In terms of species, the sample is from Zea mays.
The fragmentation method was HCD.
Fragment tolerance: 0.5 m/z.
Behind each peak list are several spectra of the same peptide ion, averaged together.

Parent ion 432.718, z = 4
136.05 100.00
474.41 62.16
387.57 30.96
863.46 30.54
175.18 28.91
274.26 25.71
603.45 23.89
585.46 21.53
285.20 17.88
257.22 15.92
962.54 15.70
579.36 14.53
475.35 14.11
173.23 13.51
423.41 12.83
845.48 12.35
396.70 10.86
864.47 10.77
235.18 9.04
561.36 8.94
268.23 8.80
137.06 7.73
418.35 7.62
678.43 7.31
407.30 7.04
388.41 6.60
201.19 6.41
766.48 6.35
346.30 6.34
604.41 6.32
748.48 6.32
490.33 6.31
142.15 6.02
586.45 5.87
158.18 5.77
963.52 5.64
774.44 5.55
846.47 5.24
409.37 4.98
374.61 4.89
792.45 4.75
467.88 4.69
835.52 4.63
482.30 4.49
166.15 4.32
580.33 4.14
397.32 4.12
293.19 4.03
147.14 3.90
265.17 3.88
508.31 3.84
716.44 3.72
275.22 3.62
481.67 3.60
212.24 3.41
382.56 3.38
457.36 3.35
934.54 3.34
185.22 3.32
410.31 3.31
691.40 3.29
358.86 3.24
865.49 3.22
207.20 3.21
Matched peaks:
175.18: y(1)
274.26: y(2)
474.41: y(4)
603.45: y(5)
766.48: y(6)
285.20: b(2)
691.40: b(6)
792.45: b(7)
396.70: b(7)^2
863.46: b(8)
962.54: b(9)
158.18: y(1)-NH3
457.36: y(4)-NH3
585.46: y(5)-H2O
748.48: y(6)-H2O
268.23: b(2)-NH3
774.44: b(7)-H2O
845.48: b(8)-H2O
423.41: b(8)-H2O^2
257.22: a(2) or y(2)-NH3
387.57: y(3) or b(7)-H2O^2
136.05: immonium Y
475.35: y(4) isotope
604.41: y(5) isotope
846.47: b(8)-H2O isotope
864.47: b(8) isotope
963.52: b(9) isotope
Proposed peptide: FHPHGDTAVYESLVR 99%
Modified residues: none | Monoisotopic mass: 1726.8427 Da